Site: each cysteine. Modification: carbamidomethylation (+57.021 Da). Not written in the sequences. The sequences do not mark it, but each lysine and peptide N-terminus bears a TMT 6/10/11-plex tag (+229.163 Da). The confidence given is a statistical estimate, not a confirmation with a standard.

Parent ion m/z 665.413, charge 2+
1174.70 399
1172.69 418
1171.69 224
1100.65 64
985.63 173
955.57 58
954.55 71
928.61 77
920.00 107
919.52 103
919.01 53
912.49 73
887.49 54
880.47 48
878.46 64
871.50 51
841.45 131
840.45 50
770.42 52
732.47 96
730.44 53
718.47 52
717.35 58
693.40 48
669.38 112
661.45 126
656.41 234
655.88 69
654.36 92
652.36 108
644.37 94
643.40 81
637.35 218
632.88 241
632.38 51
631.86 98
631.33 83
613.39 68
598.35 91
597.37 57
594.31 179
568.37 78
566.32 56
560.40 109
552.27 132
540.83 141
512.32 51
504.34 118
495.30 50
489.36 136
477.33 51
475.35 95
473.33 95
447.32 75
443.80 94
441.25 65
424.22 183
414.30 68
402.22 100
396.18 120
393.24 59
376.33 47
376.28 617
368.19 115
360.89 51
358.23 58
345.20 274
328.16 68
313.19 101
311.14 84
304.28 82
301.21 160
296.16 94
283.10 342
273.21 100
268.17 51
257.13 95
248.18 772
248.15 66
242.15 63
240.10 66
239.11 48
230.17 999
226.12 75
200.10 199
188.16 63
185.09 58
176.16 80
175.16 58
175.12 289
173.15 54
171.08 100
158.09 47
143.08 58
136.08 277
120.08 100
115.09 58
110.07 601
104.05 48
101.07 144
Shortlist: {"DGPVATALK": 0.99}
Modified residues: only the fixed ones; Chemical formula: C54[13C]8H106N12[15N]2O17; Share of listed intensity explained: 26%; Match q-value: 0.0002; Protein: Histone deacetylase 4 (Hdac4, Q99P99); Observed mass: 1328.811 Da; Order not shown by the fragments: P3-V4
Fragment annotation:
tag ion: 230.17
b1: 345.20
y5-NH3^2+: 358.23
y1: 376.28
b2: 402.22
y2: 489.36
y3: 560.40
b4: 598.35
p-H2O^2+: 656.41
y4: 661.45
b5: 669.38
y5: 732.47
b6: 770.42
b7: 841.45
y7: 928.61
b8: 954.55
y8: 985.63

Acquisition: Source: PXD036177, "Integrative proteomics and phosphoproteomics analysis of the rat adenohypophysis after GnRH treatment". The sample is from Rattus norvegicus. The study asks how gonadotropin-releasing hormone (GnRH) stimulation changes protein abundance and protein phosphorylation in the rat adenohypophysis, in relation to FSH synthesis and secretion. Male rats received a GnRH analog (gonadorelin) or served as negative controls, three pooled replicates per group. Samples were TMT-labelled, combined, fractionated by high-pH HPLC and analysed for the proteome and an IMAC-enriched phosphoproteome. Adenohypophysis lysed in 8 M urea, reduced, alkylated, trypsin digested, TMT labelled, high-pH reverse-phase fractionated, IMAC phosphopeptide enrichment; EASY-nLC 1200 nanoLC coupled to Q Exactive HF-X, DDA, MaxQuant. Sample details: material: adenohypophysis; multiplexed conditions: negative control and GnRH (gonadorelin) treated. Peptides were generated by digestion with trypsin. Dissociation method: HCD.